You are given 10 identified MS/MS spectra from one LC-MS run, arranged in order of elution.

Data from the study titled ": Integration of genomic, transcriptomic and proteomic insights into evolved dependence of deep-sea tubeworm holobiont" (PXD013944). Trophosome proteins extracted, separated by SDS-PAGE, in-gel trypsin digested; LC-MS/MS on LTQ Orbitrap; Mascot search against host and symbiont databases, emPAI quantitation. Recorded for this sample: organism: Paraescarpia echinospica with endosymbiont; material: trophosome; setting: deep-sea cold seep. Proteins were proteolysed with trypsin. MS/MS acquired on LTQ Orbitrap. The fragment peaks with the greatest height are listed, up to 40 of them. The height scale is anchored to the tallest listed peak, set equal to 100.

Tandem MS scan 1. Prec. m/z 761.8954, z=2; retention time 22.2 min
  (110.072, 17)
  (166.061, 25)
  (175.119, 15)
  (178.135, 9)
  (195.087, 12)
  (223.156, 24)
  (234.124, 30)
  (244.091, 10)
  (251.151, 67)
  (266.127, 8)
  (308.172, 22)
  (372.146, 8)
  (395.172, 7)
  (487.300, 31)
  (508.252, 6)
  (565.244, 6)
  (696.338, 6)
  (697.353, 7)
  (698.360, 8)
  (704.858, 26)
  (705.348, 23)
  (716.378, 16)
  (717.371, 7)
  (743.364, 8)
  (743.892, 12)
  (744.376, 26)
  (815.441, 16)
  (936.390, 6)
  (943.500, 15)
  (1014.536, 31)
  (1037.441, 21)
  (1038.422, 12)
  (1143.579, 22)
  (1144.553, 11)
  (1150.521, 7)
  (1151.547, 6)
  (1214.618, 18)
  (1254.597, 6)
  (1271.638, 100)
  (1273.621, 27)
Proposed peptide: LHGAEAQVNDLQAR as its M+1 isotope
Estimated confidence: 99%
Molecular formula: C63H104N22O22 | Monoisotopic mass: 1520.7696 Da | Intensity explained: 64% | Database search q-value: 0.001 | Residues whose order the peaks leave open: N9-D10, L11-A13
Annotated peaks:
mz,ion
175.119,y1
487.300,y4
716.378,y6
815.441,y7
943.500,y8
1014.536,y9
1143.579,y10
1214.618,y11
1271.638,y12
704.858,y13^2+
251.151,b2
308.172,b3
508.252,b5
698.360,y6-H2O
696.338,y13-NH3^2+
223.156,a2
195.087,internal-HG
266.127,internal-HGA
395.172,internal-HGAE
110.072,imm(H)

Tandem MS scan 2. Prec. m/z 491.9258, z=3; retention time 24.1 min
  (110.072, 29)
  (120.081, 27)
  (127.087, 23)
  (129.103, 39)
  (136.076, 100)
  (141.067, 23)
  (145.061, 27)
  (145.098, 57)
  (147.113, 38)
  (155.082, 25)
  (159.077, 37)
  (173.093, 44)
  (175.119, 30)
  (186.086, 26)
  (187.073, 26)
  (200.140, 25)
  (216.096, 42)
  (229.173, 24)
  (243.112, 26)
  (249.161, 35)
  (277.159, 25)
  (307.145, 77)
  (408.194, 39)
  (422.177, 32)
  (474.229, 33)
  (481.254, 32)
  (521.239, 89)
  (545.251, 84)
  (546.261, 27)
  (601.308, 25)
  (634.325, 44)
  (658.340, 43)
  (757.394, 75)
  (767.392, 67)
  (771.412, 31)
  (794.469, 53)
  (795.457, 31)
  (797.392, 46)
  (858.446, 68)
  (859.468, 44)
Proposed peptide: ATSGANLSLIHM[Oxidation]NK as its M+1 isotope
Estimated confidence: 99%
Molecular formula: C61H105N19O21S | Monoisotopic mass: 1471.7453 Da | Intensity explained: 32% | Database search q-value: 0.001 | Residues whose order the peaks leave open: A1-T2, S3-L7, M12-N13
Annotated peaks:
mz,ion
147.113,y1
408.194,y3
545.251,y4
658.340,y5
771.412,y6
858.446,y7
173.093,b2
129.103,y1-H2O
481.254,y4-CH4SO
155.082,b2-H2O
145.098,a2
110.072,imm(H)

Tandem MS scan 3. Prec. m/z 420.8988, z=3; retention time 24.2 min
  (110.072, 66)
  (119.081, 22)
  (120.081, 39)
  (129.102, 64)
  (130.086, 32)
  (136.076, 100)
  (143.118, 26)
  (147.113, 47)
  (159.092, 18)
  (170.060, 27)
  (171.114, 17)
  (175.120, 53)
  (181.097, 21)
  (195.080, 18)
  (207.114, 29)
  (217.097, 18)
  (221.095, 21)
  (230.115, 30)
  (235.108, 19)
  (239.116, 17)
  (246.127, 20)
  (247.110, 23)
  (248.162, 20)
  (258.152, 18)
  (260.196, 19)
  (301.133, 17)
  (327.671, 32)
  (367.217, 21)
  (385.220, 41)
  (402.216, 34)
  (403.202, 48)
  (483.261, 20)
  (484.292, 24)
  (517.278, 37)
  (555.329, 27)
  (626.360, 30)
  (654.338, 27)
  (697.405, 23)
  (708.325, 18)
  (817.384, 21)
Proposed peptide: TQYGLAAAVHTK as its M+1 isotope
Estimated confidence: 99%
Molecular formula: C56H90N16O17 | Monoisotopic mass: 1258.6670 Da | Intensity explained: 42% | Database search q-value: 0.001 | Residues whose order the peaks leave open: T1-Q2, Y3-L5
Annotated peaks:
mz,ion
147.113,y1
248.162,y2
385.220,y3
484.292,y4
555.329,y5
626.360,y6
697.405,y7
230.115,b2
129.102,y1-H2O
130.086,y1-NH3
110.072,imm(H)
136.076,imm(Y)

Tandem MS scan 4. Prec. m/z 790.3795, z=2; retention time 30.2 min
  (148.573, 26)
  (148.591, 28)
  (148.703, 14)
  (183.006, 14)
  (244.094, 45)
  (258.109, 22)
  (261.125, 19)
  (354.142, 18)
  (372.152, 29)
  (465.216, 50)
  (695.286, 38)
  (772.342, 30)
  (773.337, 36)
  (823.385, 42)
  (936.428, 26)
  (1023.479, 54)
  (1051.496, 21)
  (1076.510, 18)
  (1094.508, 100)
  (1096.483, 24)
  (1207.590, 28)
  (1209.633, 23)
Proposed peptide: GGEQIASIQTETGC[Carbamidomethyl]K as its M+1 isotope
Estimated confidence: 90%
Molecular formula: C63H107N19O26S | Monoisotopic mass: 1577.7355 Da | Intensity explained: 55% | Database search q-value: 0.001 | Residues whose order the peaks leave open: G1-E3, I8-E11, T12-K15
Annotated peaks:
mz,ion
465.216,y4
936.428,y8
1023.479,y9
1094.508,y10
1207.590,y11
244.094,b3
372.152,b4
1076.510,y10-H2O
354.142,b4-H2O
258.109,internal-EQ

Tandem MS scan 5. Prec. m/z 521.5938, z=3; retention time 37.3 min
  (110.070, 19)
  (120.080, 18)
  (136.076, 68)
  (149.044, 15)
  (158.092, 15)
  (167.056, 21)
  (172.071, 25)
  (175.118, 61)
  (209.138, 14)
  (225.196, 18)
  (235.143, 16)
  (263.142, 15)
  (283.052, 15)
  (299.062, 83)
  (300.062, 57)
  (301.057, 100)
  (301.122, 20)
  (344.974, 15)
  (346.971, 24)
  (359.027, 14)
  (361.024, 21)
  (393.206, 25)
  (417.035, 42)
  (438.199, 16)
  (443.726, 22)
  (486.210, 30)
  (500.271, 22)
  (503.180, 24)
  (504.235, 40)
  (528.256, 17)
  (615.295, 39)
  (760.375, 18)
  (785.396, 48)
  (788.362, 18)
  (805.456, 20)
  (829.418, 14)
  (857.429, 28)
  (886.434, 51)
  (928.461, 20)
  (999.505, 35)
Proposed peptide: NGEYVLTGLSHTDR as its M+1 isotope
Estimated confidence: 99%
Molecular formula: C66H104N20O24 | Monoisotopic mass: 1560.7532 Da | Intensity explained: 39% | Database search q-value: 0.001 | Residues whose order the peaks leave open: N1-G2, Y4-V5, G8-L9, H11-D13
Annotated peaks:
mz,ion
175.118,y1
528.256,y4
615.295,y5
785.396,y7
393.206,y7^2+
886.434,y8
443.726,y8^2+
999.505,y9
500.271,y9^2+
172.071,b2
301.122,b3
158.092,y1-NH3
110.070,imm(H)
136.076,imm(Y)

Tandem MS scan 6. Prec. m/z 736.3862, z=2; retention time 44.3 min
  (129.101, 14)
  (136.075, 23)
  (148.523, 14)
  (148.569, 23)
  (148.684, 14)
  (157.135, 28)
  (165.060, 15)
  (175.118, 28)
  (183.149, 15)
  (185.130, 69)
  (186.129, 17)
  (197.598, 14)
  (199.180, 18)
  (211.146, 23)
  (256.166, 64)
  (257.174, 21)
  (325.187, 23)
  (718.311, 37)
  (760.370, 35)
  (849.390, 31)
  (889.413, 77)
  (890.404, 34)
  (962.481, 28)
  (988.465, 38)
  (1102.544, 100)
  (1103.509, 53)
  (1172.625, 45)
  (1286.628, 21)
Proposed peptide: LAAINVENVEENR as its M+1 isotope
Estimated confidence: 98%
Molecular formula: C61H103N19O23 | Monoisotopic mass: 1469.7474 Da | Intensity explained: 39% | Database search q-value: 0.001 | Residues whose order the peaks leave open: L1-A2, I4-N5, N8-N12
Annotated peaks:
mz,ion
175.118,y1
760.370,y6
889.413,y7
988.465,y8
1286.628,y11
185.130,b2
256.166,b3
157.135,a2

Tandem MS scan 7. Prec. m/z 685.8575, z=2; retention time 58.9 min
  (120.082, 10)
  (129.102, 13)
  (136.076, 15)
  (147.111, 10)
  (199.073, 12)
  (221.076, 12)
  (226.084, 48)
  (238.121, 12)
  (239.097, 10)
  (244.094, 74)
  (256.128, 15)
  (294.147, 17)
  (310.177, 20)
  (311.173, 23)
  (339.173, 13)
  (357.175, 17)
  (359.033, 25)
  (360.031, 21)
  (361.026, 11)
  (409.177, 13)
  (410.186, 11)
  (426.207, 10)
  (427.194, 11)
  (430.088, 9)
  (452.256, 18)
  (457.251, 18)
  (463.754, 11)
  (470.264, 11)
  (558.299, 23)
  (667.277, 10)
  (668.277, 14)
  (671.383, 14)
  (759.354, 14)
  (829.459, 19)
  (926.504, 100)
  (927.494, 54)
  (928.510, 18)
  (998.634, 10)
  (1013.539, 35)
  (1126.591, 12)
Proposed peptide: ENLSPGTLTFYK as its M+1 isotope
Estimated confidence: 99%
Molecular formula: C63H96N14O20 | Monoisotopic mass: 1368.6925 Da | Intensity explained: 60% | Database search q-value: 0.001 | Residues whose order the peaks leave open: E1-N2, G6-T7
Annotated peaks:
mz,ion
147.111,y1
310.177,y2
457.251,y3
558.299,y4
671.383,y5
829.459,y7
926.504,y8
463.754,y8^2+
1013.539,y9
244.094,b2
357.175,b3
129.102,y1-H2O
226.084,b2-H2O
339.173,b3-H2O
426.207,b4-H2O
238.121,internal-PGT-H2O
256.128,internal-PGT
470.264,internal-PGTLT
120.082,imm(F)
136.076,imm(Y)

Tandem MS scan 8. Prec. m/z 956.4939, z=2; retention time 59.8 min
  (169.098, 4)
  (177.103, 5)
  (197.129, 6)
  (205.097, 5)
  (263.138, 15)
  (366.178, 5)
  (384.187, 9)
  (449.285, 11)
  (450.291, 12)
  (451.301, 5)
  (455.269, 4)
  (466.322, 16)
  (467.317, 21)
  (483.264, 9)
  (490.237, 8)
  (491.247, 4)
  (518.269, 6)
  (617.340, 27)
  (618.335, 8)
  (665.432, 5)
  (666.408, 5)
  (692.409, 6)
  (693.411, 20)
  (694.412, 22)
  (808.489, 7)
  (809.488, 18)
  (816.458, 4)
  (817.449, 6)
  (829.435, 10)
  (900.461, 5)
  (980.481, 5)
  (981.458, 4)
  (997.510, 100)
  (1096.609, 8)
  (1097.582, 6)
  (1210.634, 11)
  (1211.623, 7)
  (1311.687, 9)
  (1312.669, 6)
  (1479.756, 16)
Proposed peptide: GFLNPATNVPAPDVGTGQR as its M+1 isotope
Estimated confidence: 90%
Molecular formula: C83H131N25O27 | Monoisotopic mass: 1909.9646 Da | Intensity explained: 45% | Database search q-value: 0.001 | Residues whose order the peaks leave open: G1-F2, L3-N4, P5-A6, N8-V9, A11-D13, G15-R19
Annotated peaks:
mz,ion
518.269,y5
617.340,y6
900.461,y9
997.510,y10
1210.634,y12
1311.687,y13
1479.756,y15
205.097,b2
980.481,y10-NH3
177.103,a2
169.098,internal-PA
197.129,internal-VP
384.187,internal-NPAT

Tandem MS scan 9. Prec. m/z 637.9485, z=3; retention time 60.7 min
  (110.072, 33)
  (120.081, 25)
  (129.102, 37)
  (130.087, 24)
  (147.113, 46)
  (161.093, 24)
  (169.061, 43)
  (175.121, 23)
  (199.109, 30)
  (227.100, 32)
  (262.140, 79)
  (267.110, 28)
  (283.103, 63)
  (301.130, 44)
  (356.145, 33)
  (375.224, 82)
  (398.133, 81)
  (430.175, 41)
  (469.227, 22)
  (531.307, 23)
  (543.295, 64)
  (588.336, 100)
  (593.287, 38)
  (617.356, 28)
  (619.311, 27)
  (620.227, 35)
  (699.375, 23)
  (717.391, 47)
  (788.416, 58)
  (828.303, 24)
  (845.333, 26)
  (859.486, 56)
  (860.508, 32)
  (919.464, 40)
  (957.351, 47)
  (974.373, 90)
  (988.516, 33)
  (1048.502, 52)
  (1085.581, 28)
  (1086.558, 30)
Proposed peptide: EGNDFYHEMAEGGVLDK as its M+1 isotope
Estimated confidence: 99%
Molecular formula: C82H119N21O30S | Monoisotopic mass: 1909.8152 Da | Intensity explained: 64% | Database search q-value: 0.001 | Residues whose order the peaks leave open: E1-Y6, A10-E11, G13-V14
Annotated peaks:
mz,ion
147.113,y1
262.140,y2
375.224,y3
531.307,y5
588.336,y6
788.416,y8
919.464,y9
1048.502,y10
593.287,y11^2+
129.102,y1-H2O
130.087,y1-NH3
699.375,y7-H2O
169.061,b2-H2O
283.103,b3-H2O
398.133,b4-H2O
845.333,b7-H2O
974.373,b8-H2O
267.110,internal-HE
301.130,internal-YH
430.175,internal-YHE
110.072,imm(H)
120.081,imm(F)

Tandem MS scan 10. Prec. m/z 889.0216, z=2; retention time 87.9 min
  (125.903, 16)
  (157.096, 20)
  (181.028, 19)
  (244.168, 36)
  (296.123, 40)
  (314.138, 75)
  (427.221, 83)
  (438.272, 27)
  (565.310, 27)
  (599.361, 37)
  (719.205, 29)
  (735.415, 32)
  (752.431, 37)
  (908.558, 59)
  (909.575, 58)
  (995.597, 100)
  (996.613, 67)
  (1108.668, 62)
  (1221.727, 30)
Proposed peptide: LGAPSELISPLVQNLPK as its M+1 isotope
Estimated confidence: 90%
Molecular formula: C81H138N20O24 | Monoisotopic mass: 1775.0193 Da | Intensity explained: 56% | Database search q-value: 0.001 | Residues whose order the peaks leave open: L1-L7, P10-V12, Q13-L15, P16-K17
Annotated peaks:
mz,ion
244.168,y2
599.361,y5
908.558,y8
995.597,y9
1108.668,y10
314.138,internal-PSE
427.221,internal-PSEL
438.272,internal-PLVQ